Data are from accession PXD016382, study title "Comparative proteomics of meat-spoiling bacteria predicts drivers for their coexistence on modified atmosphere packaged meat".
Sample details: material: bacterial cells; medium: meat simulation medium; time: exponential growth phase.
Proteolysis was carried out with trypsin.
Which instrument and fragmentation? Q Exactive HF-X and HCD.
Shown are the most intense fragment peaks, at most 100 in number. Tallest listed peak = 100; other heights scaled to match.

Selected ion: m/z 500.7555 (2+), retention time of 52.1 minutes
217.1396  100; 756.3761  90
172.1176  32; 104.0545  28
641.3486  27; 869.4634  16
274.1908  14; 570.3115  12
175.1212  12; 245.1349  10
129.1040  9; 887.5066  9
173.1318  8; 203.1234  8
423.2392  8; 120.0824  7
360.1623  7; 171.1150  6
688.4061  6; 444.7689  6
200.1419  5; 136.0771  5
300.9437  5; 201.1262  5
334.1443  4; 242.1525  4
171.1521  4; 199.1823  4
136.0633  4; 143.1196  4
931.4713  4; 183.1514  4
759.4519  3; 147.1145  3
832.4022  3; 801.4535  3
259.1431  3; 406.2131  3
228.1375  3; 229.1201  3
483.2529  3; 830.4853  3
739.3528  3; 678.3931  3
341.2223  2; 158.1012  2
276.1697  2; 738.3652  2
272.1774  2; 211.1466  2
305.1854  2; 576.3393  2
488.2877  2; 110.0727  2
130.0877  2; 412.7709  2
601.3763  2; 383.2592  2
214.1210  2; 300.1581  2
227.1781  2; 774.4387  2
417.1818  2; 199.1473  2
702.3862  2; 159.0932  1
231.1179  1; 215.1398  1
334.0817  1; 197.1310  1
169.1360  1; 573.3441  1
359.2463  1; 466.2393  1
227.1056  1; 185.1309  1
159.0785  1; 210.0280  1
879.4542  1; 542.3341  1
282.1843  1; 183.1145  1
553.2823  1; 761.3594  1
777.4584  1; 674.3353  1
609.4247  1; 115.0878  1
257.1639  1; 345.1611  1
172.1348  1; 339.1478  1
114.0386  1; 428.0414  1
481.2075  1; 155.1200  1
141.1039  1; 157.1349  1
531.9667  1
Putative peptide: MIDAFFTR
Confidence: 99%
Mods: none
Elemental formula: C46H69N11O12S
Precursor error: +11.6 ppm
Intensity explained: 59%
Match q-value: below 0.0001
Neutral mass: 999.496 Da
Interpreted peaks:
104.05  imm. M
120.08  imm. F
175.12  y(1)
201.13  int ID-CO
217.14  a(2)
229.12  int ID
245.13  b(2)
259.14  y(2)-NH3
276.17  y(2)
300.16  int IDA
334.14  int DAF
360.16  b(3)
406.21  y(3)-NH3
423.24  y(3)
553.28  y(4)-NH3
570.31  y(4)
641.35  y(5)
738.37  y(6)-H2O
739.35  y(6)-NH3
756.38  y(6)
869.46  y(7)